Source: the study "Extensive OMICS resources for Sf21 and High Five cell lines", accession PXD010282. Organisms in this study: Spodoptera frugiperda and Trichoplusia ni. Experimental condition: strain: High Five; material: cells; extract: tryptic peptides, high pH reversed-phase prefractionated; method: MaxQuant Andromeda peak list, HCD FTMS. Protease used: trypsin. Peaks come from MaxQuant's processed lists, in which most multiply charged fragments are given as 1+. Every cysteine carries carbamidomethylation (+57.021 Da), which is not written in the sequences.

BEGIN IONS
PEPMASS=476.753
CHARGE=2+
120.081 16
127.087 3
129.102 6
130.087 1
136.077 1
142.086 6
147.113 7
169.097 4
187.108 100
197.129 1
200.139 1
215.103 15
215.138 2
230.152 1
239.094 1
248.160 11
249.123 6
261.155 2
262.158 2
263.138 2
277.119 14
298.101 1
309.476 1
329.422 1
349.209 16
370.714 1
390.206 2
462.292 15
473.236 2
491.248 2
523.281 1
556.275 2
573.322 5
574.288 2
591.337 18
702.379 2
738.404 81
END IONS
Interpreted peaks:
120.08  Imm-F
129.10  y1-H2O
130.09  y1-NH3
147.11  y1
187.11  a2
197.13  internal LT-H2O
215.10  b2
215.14  internal LT
230.15  y2-H2O
248.16  y2
249.12  internal FE-CO
277.12  internal FE
349.21  y3
390.21  internal FEL
462.29  y4
491.25  internal FELT
573.32  y5-H2O
591.34  y5
738.40  y6
Peptide call: DVFELTTK (prob. 99%)
Modified residues: none; Share of listed intensity explained: 90%; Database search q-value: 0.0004; Protein: Kinesin-like protein KIF18A isoform X1 (LOC113495263, A0A7E5VN02); Position in protein: 111-118; Organism: Trichoplusia ni; Observed mass: 951.491 Da